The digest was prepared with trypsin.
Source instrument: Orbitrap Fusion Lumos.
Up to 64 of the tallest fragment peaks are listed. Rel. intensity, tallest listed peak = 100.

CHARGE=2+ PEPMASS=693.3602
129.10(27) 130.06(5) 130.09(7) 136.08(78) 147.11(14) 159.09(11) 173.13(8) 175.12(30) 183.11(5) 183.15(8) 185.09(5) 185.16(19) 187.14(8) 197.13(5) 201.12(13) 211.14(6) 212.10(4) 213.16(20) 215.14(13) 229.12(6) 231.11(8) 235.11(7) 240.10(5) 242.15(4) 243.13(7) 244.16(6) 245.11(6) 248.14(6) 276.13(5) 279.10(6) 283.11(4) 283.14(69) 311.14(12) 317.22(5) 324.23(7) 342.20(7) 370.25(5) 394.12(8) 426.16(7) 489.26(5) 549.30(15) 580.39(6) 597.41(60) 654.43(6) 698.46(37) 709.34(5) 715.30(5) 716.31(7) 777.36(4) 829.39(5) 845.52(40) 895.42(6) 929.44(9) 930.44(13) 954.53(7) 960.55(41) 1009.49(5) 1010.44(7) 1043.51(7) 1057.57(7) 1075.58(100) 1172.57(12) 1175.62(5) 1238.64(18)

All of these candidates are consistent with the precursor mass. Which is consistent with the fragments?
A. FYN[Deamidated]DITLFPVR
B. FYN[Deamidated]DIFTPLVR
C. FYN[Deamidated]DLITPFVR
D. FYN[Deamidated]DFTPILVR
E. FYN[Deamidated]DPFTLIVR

Pick D, FYN[Deamidated]DFTPILVR.

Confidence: 0.99
Interpreted peaks: 175.12 (y1), 597.41 (y5), 698.46 (y6), 845.52 (y7), 960.55 (y8), 1075.58 (y9), 1238.64 (y10), 311.14 (b2), 426.16 (b3), 370.25 (y3-NH3), 580.39 (y5-NH3), 1057.57 (y9-H2O), 283.14 (a2), 183.15 (int. PI-CO), 185.16 (int. LV-CO), 211.14 (int. PI), 213.16 (int. LV), 279.10 (int. YN[Deamidated]), 324.23 (int. PIL), 394.12 (int. YN[Deamidated]D), 136.08 (imm Y)